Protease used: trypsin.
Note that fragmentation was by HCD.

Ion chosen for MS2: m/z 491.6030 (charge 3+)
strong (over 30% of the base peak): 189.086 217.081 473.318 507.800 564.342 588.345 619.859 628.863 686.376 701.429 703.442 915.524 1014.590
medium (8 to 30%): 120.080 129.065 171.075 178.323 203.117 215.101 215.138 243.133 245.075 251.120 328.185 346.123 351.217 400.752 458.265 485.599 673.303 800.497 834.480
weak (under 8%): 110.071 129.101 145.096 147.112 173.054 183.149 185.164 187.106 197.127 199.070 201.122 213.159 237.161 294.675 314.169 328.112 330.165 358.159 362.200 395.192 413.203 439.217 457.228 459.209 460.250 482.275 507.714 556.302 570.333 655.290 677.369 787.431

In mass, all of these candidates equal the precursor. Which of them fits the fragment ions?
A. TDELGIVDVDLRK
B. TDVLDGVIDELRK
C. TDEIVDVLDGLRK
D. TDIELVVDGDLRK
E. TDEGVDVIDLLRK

Pick C, TDEIVDVLDGLRK. How many b and y ions does each candidate match? 9 for A, 4 for B, 20 for C, 10 for D and 6 for E.

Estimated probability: 99%
Marked peaks: 129.101 -> y1-H2O; 147.112 -> y1; 173.054 -> internal DG; 185.164 -> internal IV-CO; 187.106 -> internal VD-CO; 189.086 -> a2; 199.070 -> b2-H2O; 213.159 -> internal IV; 215.101 -> internal VD; 215.138 -> internal EI-CO; 217.081 -> b2; 237.161 -> y4^2; 243.133 -> internal EI; 245.075 -> internal DE; 294.675 -> y5^2; 314.169 -> internal VDV; 328.112 -> b3-H2O; 328.185 -> internal IVD; 346.123 -> b3; 351.217 -> y6^2; 358.159 -> internal DEI; 400.752 -> y7^2; 457.228 -> internal DEIV; 458.265 -> y8^2; 459.209 -> b4; 473.318 -> y4; 485.599 -> parent-H2O^3; 507.800 -> y9^2; 564.342 -> y10^2; 570.333 -> y5-H2O; 588.345 -> y5; 619.859 -> y11-H2O^2; 628.863 -> y11^2; 655.290 -> b6-H2O; 673.303 -> b6; 677.369 -> y12-H2O^2; 686.376 -> y12^2; 701.429 -> y6; 800.497 -> y7; 915.524 -> y8; 1014.590 -> y9